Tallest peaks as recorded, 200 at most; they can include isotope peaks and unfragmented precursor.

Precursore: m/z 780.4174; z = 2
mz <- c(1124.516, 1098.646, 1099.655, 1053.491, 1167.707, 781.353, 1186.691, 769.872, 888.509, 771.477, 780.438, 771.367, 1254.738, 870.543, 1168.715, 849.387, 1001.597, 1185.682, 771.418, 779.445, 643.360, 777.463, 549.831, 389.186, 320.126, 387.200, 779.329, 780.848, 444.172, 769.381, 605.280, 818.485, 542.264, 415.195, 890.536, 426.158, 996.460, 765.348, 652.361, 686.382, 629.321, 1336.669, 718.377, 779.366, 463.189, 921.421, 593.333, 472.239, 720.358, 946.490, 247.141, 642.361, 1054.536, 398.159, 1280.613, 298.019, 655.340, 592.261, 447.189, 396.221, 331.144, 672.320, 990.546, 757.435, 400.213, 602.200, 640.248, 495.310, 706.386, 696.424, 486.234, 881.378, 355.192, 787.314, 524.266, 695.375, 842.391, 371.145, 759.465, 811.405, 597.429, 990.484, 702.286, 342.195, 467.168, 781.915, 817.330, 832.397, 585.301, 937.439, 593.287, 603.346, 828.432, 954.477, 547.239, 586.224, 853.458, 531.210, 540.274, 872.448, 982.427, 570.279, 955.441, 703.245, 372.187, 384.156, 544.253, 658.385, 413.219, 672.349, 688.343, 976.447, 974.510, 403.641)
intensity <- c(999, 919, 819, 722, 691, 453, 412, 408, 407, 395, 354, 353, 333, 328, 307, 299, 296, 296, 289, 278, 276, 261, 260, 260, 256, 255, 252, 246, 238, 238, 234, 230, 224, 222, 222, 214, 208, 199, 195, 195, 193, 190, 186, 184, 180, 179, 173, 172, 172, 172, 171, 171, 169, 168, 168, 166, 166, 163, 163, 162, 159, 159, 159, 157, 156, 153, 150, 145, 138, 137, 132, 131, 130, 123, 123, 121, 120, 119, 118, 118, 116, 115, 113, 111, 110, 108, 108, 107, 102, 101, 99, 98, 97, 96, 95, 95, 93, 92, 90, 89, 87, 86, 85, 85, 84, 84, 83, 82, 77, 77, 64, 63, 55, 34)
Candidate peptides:
1. GSTESPLATLSDLLR 90%
PTMs: none; Chemical formula: C66H114N18O25; Theoretical neutral mass: 1558.8203 Da; Precursor mass error: -0.0 ppm; Explained intensity: 18%; Bond coverage: 5 of 14; Precursor neutral mass: 1558.820 Da; Order not shown by the fragments: G1-E4, A8-L10, S11-R15
Labelled peaks: b5-H2O 444.172; y10++ 549.831; y5 603.346; b7 672.320; precursor-H2O++ 771.418; y8 888.509; y9 1001.597; y10 1098.646; y10 isotope 1099.655; y11 1185.682; y11 isotope 1186.691

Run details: Source species: Arabidopsis thaliana. Experimental condition: extract: IgG bead affinity purification, in-gel tryptic digest. Digestion was done with trypsin. Acquisition instrument: maXis.